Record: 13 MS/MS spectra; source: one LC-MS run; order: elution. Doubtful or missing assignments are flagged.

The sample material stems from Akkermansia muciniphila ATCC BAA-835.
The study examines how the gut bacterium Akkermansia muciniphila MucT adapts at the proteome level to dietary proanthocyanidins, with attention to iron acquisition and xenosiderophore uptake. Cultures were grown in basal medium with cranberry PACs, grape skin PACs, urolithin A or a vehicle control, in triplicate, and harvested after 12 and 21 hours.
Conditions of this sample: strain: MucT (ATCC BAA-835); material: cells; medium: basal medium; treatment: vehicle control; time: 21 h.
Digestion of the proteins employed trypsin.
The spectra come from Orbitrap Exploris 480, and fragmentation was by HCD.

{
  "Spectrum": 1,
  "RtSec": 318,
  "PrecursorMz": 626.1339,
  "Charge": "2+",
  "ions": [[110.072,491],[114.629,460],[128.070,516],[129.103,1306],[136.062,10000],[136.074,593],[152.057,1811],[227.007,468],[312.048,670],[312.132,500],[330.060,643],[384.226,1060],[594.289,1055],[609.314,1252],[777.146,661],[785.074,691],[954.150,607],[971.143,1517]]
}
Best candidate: not identified

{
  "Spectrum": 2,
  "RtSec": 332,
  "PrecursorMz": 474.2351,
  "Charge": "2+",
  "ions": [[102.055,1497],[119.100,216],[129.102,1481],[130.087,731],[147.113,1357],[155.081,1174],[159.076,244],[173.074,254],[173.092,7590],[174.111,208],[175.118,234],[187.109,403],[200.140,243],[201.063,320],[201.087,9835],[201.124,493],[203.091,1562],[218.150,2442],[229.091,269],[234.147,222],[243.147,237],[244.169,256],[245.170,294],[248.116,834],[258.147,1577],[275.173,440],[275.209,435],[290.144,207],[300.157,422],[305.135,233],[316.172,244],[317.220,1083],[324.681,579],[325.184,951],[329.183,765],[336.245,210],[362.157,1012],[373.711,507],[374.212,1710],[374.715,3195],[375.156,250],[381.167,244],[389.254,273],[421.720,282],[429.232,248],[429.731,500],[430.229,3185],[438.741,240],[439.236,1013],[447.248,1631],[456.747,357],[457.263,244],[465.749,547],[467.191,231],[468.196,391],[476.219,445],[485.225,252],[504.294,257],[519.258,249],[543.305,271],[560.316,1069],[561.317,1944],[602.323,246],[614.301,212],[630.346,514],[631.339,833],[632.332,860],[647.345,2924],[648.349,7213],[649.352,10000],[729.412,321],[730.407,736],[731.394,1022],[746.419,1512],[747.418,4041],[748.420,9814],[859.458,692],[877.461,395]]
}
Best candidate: no confident match

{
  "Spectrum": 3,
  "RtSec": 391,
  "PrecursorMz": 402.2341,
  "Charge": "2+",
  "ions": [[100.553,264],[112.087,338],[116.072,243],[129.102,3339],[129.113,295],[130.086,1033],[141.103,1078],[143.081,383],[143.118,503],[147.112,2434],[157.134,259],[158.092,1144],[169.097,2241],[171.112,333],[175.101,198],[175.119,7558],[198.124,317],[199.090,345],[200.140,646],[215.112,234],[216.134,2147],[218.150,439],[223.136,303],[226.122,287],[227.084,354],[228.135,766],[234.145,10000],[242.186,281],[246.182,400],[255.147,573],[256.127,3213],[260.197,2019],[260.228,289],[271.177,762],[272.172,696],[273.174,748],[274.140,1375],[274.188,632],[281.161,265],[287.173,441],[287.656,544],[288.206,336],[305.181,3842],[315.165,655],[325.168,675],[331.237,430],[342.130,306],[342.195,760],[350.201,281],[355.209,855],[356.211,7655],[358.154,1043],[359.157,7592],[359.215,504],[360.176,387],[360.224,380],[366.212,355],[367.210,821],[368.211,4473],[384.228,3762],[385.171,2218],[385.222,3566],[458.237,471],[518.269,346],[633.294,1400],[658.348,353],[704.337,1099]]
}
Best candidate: KAAIDSAK (50%)
Peak identities: y3 = 305.18, y1-H2O = 129.10, y1 = 147.11, y1-NH3 = 130.09, b3 = 271.18, b2 = 200.14, y3-H2O = 287.17, y2 = 218.15, y7-NH3 = 658.35

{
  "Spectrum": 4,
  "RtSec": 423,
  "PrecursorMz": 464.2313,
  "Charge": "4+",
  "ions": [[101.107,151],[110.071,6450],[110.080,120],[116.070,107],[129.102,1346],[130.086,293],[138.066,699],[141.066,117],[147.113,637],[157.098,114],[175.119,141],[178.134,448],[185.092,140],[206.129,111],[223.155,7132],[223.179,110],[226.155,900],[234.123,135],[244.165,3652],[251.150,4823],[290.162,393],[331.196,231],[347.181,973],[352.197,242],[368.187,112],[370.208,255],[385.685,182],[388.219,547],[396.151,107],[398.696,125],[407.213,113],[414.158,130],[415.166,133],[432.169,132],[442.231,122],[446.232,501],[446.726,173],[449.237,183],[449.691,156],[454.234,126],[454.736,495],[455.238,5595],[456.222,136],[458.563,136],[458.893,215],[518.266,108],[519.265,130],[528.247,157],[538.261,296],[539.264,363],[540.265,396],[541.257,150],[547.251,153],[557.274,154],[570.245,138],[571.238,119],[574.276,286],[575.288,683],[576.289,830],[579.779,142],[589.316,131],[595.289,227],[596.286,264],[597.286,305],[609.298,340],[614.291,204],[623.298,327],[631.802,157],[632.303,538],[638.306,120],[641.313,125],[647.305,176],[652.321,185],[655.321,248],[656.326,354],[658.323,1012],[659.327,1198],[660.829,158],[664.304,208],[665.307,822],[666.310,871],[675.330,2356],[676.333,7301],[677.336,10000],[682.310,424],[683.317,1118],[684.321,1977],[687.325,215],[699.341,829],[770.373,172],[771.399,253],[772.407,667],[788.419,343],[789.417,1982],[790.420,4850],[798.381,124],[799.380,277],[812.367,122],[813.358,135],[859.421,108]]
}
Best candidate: (pyro)-QEAVKHLWQSSWM(ox)PK (35%)
Peak identities: b6 = 676.33, imm. H = 110.07, y2 = 244.17, b7 = 789.42, y1-H2O = 129.10, b6-NH3 = 659.33, y10++ = 658.32, y2-H2O = 226.16, b7-NH3 = 772.41, y1 = 147.11, y1-NH3 = 130.09, b7-H2O = 771.40, y5 = 664.30, imm. K = 101.11
Likely also present: HITGEGSPK, 2+, precursor 463.24. Ions: b2 = 251.15, y3 = 331.20, b3 = 352.20, y4 = 388.22, b5 = 538.26, y6 = 574.28, y7 = 675.33, b7 = 682.31

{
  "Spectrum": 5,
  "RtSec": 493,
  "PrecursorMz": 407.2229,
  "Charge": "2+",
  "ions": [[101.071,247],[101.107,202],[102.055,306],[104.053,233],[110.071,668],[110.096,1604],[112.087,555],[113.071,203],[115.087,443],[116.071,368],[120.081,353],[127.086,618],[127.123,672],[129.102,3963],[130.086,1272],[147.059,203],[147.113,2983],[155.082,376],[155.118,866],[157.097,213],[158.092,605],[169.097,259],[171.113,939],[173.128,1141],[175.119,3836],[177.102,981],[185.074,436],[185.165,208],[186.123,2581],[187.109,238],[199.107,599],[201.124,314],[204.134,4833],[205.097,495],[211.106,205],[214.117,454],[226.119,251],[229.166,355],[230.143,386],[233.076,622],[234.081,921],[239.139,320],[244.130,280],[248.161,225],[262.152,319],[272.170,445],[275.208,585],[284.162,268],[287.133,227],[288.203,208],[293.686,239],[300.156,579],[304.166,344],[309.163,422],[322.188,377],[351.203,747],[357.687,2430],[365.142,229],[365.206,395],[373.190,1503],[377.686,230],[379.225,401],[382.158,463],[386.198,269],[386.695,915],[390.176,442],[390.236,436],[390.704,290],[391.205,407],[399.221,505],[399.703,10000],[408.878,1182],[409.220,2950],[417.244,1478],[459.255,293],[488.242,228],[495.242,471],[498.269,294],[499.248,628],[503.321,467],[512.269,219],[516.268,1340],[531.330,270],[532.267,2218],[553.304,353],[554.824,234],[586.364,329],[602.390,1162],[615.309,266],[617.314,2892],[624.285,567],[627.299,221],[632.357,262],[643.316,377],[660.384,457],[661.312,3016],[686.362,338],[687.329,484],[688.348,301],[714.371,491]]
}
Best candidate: TPVGHFR (65%)
Peak identities: y1 = 175.12, y4 = 516.27, a2 = 171.11, imm. H = 110.07, y1-NH3 = 158.09, b2 = 199.11, imm. R-NH3 = 112.09, y2 = 322.19, imm. F = 120.08

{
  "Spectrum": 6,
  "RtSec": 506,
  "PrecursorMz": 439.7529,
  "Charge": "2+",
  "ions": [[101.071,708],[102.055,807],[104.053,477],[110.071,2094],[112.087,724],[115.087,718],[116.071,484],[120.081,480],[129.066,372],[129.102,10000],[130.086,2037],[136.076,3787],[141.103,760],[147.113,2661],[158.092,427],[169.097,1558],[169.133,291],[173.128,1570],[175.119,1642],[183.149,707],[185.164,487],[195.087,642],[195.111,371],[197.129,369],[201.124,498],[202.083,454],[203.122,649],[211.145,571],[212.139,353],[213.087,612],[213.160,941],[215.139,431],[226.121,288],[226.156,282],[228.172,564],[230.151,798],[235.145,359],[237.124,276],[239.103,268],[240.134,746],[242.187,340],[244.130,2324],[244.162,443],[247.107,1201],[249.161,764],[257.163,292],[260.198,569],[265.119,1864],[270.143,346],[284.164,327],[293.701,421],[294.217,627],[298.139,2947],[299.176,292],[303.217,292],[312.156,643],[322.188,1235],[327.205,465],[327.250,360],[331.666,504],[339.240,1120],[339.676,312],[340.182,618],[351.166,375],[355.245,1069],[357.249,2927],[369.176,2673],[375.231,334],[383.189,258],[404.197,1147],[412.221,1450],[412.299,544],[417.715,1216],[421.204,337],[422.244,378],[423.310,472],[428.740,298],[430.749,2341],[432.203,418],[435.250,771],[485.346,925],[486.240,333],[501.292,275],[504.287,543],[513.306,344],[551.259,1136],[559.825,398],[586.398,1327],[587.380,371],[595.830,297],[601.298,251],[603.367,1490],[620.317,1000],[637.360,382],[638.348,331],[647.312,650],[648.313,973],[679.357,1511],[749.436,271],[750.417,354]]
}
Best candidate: EYTKPLK (95%)
Peak identities: y1-H2O = 129.10, imm. Y = 136.08, y3 = 357.25, y1 = 147.11, p-H2O++ = 430.75, y1-NH3 = 130.09, a2 = 265.12, y5 = 586.40, y3-H2O = 339.24, y4 = 485.35, a1 = 102.06, y2 = 260.20, int. TKP = 327.21, y5++ = 293.70, y2-H2O = 242.19, y6++ = 375.23, b5-H2O = 601.30

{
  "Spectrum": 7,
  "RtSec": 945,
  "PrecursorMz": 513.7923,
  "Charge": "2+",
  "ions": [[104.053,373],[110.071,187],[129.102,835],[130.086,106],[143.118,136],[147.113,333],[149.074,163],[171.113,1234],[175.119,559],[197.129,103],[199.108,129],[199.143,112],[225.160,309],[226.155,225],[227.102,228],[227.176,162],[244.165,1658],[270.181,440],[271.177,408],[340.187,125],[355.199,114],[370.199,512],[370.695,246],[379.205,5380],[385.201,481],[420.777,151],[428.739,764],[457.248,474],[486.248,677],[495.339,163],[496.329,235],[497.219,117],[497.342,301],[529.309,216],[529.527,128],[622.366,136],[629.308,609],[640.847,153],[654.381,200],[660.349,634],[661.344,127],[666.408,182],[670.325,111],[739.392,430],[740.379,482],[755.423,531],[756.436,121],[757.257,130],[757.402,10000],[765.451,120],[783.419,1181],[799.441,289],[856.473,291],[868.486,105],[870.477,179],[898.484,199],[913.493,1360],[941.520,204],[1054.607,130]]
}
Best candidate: GIFHGGITPK (45%); else IGFHGGITPK (5%)
These differ by one swap of neighbours.
Peak identities for the first candidate: y2 = 244.17, b2 = 171.11, b8 = 783.42, y1-H2O = 129.10, y8++ = 428.74, a8 = 755.42, y1 = 147.11, y8 = 856.47, y2-H2O = 226.16, imm. H = 110.07, a2 = 143.12, y7++ = 355.20, y1-NH3 = 130.09

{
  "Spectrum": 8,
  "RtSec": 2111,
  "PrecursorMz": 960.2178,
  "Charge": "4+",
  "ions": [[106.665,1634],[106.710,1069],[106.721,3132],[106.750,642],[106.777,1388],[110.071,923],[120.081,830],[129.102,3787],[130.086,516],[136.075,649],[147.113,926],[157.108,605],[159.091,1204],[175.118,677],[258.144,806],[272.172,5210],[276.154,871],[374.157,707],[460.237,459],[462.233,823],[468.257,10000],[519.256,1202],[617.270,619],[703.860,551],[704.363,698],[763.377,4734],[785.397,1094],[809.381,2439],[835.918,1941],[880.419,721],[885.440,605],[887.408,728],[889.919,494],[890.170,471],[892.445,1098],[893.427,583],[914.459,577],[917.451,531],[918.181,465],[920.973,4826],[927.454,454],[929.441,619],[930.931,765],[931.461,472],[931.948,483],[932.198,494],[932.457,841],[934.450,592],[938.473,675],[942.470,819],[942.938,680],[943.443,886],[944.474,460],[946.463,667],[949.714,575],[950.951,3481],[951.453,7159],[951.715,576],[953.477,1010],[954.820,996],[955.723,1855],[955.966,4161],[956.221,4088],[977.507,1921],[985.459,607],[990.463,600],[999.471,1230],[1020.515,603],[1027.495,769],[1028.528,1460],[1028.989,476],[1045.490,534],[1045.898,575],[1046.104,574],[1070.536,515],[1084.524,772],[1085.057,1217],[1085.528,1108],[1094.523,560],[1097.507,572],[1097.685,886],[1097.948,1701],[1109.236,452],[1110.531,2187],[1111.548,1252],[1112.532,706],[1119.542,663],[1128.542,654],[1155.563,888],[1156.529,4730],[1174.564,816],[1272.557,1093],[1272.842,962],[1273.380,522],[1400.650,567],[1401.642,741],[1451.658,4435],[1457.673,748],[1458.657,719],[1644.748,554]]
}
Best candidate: none found

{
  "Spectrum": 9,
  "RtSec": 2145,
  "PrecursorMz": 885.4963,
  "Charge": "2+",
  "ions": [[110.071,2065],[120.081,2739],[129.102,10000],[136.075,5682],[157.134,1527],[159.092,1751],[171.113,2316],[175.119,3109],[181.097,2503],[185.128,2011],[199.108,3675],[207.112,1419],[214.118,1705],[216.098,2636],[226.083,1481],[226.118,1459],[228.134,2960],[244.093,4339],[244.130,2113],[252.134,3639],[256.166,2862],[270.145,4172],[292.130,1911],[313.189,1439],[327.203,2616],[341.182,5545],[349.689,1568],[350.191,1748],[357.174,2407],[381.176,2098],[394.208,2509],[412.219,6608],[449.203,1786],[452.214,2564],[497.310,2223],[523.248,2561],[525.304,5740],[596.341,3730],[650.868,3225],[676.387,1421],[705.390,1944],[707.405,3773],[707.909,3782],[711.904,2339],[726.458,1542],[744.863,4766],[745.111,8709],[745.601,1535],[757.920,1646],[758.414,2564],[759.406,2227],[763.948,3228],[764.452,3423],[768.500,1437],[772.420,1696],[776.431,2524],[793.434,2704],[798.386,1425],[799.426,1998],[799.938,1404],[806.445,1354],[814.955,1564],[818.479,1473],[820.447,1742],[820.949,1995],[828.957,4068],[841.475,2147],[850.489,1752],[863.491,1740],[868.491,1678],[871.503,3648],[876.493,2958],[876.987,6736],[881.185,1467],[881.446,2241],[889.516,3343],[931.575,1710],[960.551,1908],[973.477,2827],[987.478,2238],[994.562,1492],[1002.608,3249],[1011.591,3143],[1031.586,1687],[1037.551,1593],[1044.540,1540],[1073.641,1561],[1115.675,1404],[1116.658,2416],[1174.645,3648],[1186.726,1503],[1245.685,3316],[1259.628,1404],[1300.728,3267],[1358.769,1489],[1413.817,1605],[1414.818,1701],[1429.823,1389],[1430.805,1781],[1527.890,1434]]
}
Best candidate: none found

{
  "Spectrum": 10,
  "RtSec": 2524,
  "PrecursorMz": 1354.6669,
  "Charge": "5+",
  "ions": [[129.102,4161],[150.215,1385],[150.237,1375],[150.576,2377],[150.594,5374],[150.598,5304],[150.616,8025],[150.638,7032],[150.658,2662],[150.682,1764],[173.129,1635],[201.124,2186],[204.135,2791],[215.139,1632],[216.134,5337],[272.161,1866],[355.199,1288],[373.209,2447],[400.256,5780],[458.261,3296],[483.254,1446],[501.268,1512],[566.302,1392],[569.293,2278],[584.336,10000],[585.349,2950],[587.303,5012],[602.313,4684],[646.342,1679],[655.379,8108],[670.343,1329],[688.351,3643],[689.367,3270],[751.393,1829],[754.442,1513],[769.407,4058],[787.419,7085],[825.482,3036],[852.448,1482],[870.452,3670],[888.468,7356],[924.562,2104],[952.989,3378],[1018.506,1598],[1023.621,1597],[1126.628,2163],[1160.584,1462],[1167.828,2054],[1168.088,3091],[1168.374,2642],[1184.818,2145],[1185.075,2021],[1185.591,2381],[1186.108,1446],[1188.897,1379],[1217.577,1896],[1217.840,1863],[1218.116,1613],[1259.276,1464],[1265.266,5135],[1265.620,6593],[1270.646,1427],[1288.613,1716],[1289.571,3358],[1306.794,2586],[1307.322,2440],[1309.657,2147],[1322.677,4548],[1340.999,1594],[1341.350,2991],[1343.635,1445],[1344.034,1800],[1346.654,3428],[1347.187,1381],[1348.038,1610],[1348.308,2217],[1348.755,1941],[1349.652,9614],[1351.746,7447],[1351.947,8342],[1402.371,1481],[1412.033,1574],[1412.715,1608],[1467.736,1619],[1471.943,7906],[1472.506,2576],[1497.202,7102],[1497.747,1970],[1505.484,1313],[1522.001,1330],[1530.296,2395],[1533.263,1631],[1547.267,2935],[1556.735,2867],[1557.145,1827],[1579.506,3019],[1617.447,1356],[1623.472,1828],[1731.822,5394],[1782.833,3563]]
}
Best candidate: none found

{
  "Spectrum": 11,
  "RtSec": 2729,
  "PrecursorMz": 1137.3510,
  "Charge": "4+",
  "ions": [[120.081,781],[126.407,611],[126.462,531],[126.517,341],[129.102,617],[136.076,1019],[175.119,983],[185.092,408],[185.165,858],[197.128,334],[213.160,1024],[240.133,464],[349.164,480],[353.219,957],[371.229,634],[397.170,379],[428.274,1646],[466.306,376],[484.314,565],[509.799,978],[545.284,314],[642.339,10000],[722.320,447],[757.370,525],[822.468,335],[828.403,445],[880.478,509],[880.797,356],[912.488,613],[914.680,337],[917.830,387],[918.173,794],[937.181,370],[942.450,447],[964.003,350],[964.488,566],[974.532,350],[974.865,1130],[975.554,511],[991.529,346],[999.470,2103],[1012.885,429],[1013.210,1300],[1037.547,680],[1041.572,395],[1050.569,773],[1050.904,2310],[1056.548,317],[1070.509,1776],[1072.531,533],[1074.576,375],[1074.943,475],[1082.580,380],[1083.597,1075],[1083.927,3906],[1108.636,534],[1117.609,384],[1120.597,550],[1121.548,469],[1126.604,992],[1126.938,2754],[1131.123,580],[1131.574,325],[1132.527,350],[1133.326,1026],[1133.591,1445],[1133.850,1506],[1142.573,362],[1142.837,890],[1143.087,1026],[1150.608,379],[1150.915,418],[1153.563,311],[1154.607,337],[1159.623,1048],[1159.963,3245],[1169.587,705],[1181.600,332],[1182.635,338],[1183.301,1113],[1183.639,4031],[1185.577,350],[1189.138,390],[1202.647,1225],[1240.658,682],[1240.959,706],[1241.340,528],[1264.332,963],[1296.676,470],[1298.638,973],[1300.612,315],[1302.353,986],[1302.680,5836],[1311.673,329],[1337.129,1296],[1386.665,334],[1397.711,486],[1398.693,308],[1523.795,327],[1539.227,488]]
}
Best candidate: not identified

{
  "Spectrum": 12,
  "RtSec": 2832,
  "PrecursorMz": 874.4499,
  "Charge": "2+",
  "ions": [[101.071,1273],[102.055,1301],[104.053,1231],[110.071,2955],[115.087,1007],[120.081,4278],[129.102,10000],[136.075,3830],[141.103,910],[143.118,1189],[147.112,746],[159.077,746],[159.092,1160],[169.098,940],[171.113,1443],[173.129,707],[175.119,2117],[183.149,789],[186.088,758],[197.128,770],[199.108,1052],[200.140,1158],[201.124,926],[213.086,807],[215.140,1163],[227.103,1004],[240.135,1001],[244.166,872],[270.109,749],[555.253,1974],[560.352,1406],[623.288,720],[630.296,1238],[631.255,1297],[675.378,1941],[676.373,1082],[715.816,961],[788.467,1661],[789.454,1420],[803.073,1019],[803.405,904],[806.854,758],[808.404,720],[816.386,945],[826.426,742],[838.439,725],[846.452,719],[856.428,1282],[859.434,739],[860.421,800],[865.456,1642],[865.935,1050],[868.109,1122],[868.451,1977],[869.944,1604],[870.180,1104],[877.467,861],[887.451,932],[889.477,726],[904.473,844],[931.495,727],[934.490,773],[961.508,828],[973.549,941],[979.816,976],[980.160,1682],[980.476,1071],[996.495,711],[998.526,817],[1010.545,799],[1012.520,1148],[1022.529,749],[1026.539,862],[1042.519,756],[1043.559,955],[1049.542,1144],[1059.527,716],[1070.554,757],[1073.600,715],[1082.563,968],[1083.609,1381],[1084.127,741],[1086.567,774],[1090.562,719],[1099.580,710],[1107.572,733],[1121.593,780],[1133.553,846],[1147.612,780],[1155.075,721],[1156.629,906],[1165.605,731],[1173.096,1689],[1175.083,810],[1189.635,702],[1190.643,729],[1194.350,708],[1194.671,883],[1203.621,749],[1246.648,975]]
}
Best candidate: unassigned

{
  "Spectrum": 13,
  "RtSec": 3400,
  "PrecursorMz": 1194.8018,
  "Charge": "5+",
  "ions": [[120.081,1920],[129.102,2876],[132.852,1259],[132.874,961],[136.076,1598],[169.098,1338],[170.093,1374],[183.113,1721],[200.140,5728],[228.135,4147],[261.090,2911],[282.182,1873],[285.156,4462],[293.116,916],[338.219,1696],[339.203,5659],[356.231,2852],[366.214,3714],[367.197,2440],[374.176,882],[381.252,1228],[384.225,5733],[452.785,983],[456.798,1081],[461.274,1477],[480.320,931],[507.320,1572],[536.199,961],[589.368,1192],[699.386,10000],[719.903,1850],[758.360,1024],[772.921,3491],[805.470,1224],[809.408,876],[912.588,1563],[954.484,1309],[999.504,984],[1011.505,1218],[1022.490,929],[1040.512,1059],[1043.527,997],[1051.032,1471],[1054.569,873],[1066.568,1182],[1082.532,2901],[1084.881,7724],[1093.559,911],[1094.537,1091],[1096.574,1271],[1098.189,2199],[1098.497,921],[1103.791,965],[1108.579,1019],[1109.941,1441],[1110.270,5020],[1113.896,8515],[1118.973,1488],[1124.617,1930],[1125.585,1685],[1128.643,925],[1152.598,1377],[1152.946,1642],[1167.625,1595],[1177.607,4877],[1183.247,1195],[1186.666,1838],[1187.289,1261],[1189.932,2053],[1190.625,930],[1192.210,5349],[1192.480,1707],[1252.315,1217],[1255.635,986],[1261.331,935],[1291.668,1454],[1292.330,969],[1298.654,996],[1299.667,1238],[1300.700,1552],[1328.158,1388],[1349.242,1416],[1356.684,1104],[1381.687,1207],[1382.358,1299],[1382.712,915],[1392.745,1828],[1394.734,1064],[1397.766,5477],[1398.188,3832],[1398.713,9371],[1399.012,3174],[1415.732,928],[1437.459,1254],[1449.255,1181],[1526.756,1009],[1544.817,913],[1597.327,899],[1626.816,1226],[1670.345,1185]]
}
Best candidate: unidentified